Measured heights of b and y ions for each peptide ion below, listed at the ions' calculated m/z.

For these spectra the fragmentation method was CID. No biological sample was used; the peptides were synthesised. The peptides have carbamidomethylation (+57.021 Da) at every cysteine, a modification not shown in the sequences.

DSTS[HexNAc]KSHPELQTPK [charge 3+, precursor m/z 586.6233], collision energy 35
406.729   40 [y7 2+]
518.775   430 [y9 2+]
727.878   30 [y11 2+]
778.402   999 [y12 2+]
812.451   40 [y7]

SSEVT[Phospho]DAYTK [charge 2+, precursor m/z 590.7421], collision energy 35
175.071   160 [b2]
248.160   360 [y2]
299.148   30 [y5 2+]
304.114   330 [b3]
389.655   60 [y6 2+]
403.182   360 [b4]
411.224   529 [y3]
439.189   20 [y7 2+]
482.261   509 [y4]
503.710   549 [y8 2+]
547.226   599 [y9 2+]
584.196   190 [b5]
597.288   180 [y5]
699.223   140 [b6]
770.260   190 [b7]
778.302   999 [y6]
877.370   599 [y7]
933.324   170 [b8]
1006.413   270 [y8]
1034.371   220 [b9]

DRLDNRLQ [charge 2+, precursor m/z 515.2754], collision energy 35
260.160   20 [y2]
272.135   30 [b2]
385.219   80 [b3]
385.699   160 [b6 2+]
416.262   20 [y3]
442.241   80 [b7 2+]
457.762   999 [y7 2+]
500.246   450 [b4]
530.305   450 [y4]
614.289   10 [b5]
645.331   40 [y5]
758.416   70 [y6]
770.390   10 [b6]

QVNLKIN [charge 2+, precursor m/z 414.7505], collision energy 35
133.061   230 [y1]
228.134   130 [b2]
246.145   250 [y2]
301.187   200 [y5 2+]
342.177   30 [b3]
348.724   20 [b6 2+]
350.721   10 [y6 2+]
374.240   999 [y3]
455.261   30 [b4]
487.324   110 [y4]
583.356   20 [b5]
601.367   400 [y5]
696.440   70 [b6]
700.435   20 [y6]

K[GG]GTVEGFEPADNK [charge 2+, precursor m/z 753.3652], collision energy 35
261.156   240 [y2]
300.167   140 [b2]
376.183   70 [y3]
401.214   60 [b3]
410.695   10 [y7 2+]
417.211   10 [b7 2+]
439.206   10 [y8 2+]
447.220   30 [y4]
481.733   120 [b8 2+]
500.283   160 [b4]
530.259   10 [b9 2+]
544.273   999 [y5]
553.262   10 [y10 2+]
565.777   10 [b10 2+]
623.291   20 [b11 2+]
629.325   330 [b5]
632.296   30 [y12 2+]
673.315   180 [y6]
680.312   20 [b12 2+]
686.347   60 [b6]
820.384   60 [y7]
833.415   200 [b7]
877.405   509 [y8]
962.458   829 [b8]
1006.448   400 [y9]
1059.510   20 [b9]
1105.516   170 [y10]
1130.548   90 [b10]
1206.564   110 [y11]
1245.575   380 [b11]
1263.585   40 [y12]
1359.618   70 [b12]

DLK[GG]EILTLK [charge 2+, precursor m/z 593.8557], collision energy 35
229.118   30 [b2]
260.197   50 [y2]
361.245   330 [y3]
471.256   480 [b3]
474.329   250 [y4]
479.800   999 [y7 2+]
536.342   310 [y8 2+]
587.413   140 [y5]
600.299   10 [b4]
713.383   120 [b5]
716.455   689 [y6]
826.467   220 [b6]
927.515   50 [b7]
958.593   190 [y7]
1040.599   100 [b8]

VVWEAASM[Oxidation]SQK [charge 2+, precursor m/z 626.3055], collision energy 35
199.144   30 [b2]
298.639   20 [y5 2+]
362.203   140 [y3]
385.223   60 [b3]
509.239   130 [y4]
514.266   130 [b4]
527.237   999 [y9 2+]
576.771   30 [y10 2+]
585.303   190 [b5]
596.271   330 [y5]
656.340   190 [b6]
667.308   290 [y6]
738.345   320 [y7]
743.372   40 [b7]
867.388   160 [y8]
890.408   100 [b8]
977.440   30 [b9]
1053.467   220 [y9]
1105.498   80 [b10]

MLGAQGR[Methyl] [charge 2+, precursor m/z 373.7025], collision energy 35
189.135   30 [y1]
223.130   20 [y4 2+]
245.132   370 [b2]
246.156   50 [y2]
302.153   70 [b3]
308.182   50 [y6 2+]
445.252   30 [y4]
501.249   20 [b5]
502.273   999 [y5]
615.357   90 [y6]

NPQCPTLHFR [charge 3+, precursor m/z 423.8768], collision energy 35
212.103   11 [b2]
230.127   21 [y3 2+]
322.187   21 [y2]
340.162   21 [b3]
385.719   999 [y6 2+]
459.246   21 [y3]
465.734   247 [y7 2+]
529.764   86 [y8 2+]
578.290   64 [y9 2+]

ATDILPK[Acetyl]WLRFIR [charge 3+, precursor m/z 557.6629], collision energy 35
173.092   30 [b2]
288.203   40 [y2]
401.203   60 [b4]
514.287   110 [b5]
530.824   20 [y7 2+]
579.351   450 [y8 2+]
635.893   460 [y9 2+]
692.435   140 [y10 2+]
749.948   999 [y11 2+]
800.472   20 [y12 2+]

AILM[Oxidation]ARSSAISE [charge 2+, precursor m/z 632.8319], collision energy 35
235.092   330 [y2]
298.213   10 [b3]
348.177   60 [y3]
375.193   10 [y7 2+]
419.214   40 [y4]
423.729   20 [b8 2+]
445.248   60 [b4]
459.247   130 [b9 2+]
484.229   30 [y9 2+]
506.246   60 [y5]
516.285   260 [b5]
540.771   170 [y10 2+]
559.305   370 [b11 2+]
593.278   60 [y6]
597.313   70 [y11 2+]
672.386   90 [b6]
749.379   50 [y7]
759.418   50 [b7]
820.416   60 [y8]
846.450   160 [b8]
917.487   330 [b9]
967.451   50 [y9]
1030.571   999 [b10]
1080.535   40 [y10]
1117.603   60 [b11]

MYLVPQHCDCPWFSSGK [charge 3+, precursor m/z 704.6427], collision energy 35
291.166   10 [y3]
295.111   120 [b2]
404.703   10 [y7 2+]
408.195   200 [b3]
507.264   130 [b4]
572.749   40 [b9 2+]
622.247   10 [y10 2+]
652.765   30 [b10 2+]
690.777   20 [y11 2+]
794.331   20 [b12 2+]
803.332   999 [y13 2+]
808.399   30 [y7]
852.867   280 [y14 2+]
909.409   709 [y15 2+]
911.381   70 [b14 2+]
968.429   20 [y8]
990.940   160 [y16 2+]

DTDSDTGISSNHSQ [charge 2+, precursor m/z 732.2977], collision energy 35
332.109   20 [b3]
371.167   20 [y3]
419.141   40 [b4]
485.210   50 [y4]
534.168   60 [b5]
566.747   10 [y11 2+]
572.242   200 [y5]
615.747   50 [b12 2+]
624.260   90 [y12 2+]
635.216   130 [b6]
659.274   999 [y6]
674.784   50 [y13 2+]
692.237   70 [b7]
772.358   90 [y7]
805.321   490 [b8]
829.380   280 [y8]
892.353   110 [b9]
930.428   190 [y9]
979.385   20 [b10]
1045.454   80 [y10]
1132.487   60 [y11]
1230.487   30 [b12]
1247.513   30 [y12]
1317.519   40 [b13]

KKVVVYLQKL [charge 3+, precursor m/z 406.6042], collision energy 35
129.102   50 [b2 2+]
132.102   50 [y1]
194.631   10 [y3 2+]
228.171   20 [b4 2+]
251.173   250 [y4 2+]
257.197   40 [b2]
260.197   90 [y2]
277.705   410 [b5 2+]
332.705   999 [y5 2+]
356.266   90 [b3]
359.237   290 [b6 2+]
382.239   130 [y6 2+]
388.255   849 [y3]
415.779   70 [b7 2+]
431.773   20 [y7 2+]
455.334   160 [b4]
479.808   70 [b8 2+]
481.308   20 [y8 2+]
501.340   869 [y4]
543.855   350 [b9 2+]
545.355   100 [y9 2+]
554.402   360 [b5]
664.403   789 [y5]
717.466   60 [b6]
763.471   20 [y6]
958.608   30 [b8]